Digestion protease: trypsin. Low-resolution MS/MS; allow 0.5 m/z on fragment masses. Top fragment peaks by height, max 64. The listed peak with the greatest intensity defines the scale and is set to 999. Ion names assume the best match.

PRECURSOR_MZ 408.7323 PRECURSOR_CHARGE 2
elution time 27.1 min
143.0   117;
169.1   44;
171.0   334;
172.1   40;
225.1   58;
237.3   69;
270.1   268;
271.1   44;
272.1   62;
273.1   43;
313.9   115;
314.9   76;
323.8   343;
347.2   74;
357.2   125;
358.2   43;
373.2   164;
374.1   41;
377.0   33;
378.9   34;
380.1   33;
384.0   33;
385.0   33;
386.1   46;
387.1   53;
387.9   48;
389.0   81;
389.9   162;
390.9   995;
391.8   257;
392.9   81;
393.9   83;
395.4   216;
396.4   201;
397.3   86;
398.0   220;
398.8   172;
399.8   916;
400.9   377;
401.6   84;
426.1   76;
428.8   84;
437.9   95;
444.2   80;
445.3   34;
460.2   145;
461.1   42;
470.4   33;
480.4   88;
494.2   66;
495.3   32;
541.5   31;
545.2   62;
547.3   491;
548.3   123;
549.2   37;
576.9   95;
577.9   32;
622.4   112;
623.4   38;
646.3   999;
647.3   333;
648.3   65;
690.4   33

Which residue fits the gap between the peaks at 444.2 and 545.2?
The distance between the peaks is 101.0, which fits the residue mass of threonine (T), 101.0.

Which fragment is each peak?
y2 +PR	272.1
y3 +T	373.2
y4 +S	460.2
y5 +S	547.3
y6 +V	646.3
y6 2+	323.8
b2 +AV	171.0
b3 +V	270.1
b4 +S	357.2
b5 +S	444.2
b6 +T	545.2
b5-H2O	426.1
a2	143.0
parent-H2O 2+	399.8
b4 isotope	358.2
y3 isotope	374.1
y4 isotope	461.1
y5 isotope	548.3
y6 isotope	647.3

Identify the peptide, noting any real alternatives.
{"AVVSSTPR": "almost certain, 99%"}

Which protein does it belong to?
CHAP domain-containing protein (AX245_06090, A0A0E1EET6, Streptococcus agalactiae), residues 319 to 326 (not unique: other genes encoding it, 5).

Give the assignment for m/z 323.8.
It is y6 2+ at m/z 323.8: the last 6 residues (VSSTPR), charge 2+.